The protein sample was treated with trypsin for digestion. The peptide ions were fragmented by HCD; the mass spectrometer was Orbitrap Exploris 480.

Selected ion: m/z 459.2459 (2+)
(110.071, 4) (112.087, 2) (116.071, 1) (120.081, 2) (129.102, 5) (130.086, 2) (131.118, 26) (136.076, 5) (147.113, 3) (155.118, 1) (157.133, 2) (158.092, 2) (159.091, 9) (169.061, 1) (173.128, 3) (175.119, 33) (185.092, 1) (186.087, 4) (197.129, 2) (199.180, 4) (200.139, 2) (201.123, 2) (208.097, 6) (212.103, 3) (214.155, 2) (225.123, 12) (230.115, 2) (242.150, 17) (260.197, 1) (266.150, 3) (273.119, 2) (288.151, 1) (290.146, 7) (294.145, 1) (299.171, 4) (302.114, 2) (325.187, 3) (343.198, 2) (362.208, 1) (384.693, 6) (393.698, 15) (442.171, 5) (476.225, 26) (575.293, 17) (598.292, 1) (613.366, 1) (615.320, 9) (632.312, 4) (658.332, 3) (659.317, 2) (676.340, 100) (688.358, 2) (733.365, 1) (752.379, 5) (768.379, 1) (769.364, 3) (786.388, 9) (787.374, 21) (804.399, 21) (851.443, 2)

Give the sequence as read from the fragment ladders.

In neutral form, the 2+ precursor at m/z 459.2459 has a mass of 916.477 Da.

The y ions, taken from the C-terminus, build up from water plus a proton (19.018):
y1 175.119: +156.101 = R
y2 290.146: +115.027 = D
y3 476.225: +186.079 = W
y4 575.293: +99.068 = V
y5 676.340: +101.047 = T
y6 804.399: +128.059 = Q
Remaining mass between the last y ion and MH+: 113.09 = L/I

Beginning at a proton (1.007), read the b ions from the N-terminus:
b2 242.150: +241.143 = perhaps L/I + Q (order unknown)
b3 343.198: +101.048 = T

IQTVWDR matches; calculated mass 916.477 Da. Note that the steps do not separate L from I.

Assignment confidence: 0.99
Identified fragments:
- 676.340: y5
- 175.119: y1
- 476.225: y3
- 804.399: y6
- 787.374: y6-NH3
- 575.293: y4
- 242.150: b2
- 393.698: y6-H2O 2+
- 225.123: b2-NH3
- 159.091: imm. W
- 786.388: y6-H2O
- 290.146: y2
- 658.332: y5-H2O
- 173.128: TV-CO internal
- 212.103: QT-H2O internal
- 325.187: b3-H2O
- 343.198: b3
- 273.119: y2-NH3
- 201.123: TV internal
- 214.155: a2
- 158.092: y1-NH3
- 112.087: imm. R-NH3
- 302.114: WD internal
- 230.115: QT internal
- 659.317: y5-NH3
- 288.151: y4 2+